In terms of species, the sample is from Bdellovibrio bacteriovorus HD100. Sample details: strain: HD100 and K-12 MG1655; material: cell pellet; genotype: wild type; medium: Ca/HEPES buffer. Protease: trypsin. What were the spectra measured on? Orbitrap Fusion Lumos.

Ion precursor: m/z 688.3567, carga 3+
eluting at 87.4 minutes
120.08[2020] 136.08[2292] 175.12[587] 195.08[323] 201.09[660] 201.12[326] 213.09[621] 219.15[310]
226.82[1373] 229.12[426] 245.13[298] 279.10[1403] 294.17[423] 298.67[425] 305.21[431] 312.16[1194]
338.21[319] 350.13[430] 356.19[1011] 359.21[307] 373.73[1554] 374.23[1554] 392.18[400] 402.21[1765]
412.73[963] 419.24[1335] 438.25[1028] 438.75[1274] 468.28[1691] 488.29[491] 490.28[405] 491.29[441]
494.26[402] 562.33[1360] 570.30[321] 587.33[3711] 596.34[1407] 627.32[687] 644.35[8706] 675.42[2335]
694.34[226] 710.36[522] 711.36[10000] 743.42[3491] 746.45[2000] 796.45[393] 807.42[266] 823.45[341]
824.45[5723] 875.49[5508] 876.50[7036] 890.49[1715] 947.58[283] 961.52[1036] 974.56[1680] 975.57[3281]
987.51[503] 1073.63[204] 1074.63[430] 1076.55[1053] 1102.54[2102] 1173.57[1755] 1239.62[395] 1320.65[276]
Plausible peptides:
* [+304.2071]-YQDLYDAFVGPAPFR (high)
Mods: a TMTpro tag on the N-terminus | Theoretical neutral mass: 2062.0485 Da | Error: -0.1 ppm | Matched intensity: 60% | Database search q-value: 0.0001 | Species: Bdellovibrio bacteriovorus | Precursor neutral mass: 2062.048 Da | Order not shown by the fragments: P13-F14
Identified fragments: 175.12 (y1); 419.24 (y3); 490.28 (y4); 587.33 (y5); 294.17 (y5(2+)); 644.35 (y6); 743.42 (y7); 890.49 (y8); 961.52 (y9); 1076.55 (y10); 1239.62 (y11); 468.28 (b1); 596.34 (b2); 711.36 (b3); 824.45 (b4); 987.51 (b5); 1102.54 (b6); 1173.57 (b7); 1320.65 (b8); 402.21 (y3-NH3); 570.30 (y5-NH3); 627.32 (y6-NH3); 694.34 (b3-NH3); 807.42 (b4-NH3); 796.45 (a4); 201.12 (int DL-CO); 229.12 (int DL); 245.13 (int PF); 279.10 (int YD); 350.13 (int YDA); 392.18 (int DLY); 120.08 (F immonium); 136.08 (Y immonium); 305.21 (cleaved tag)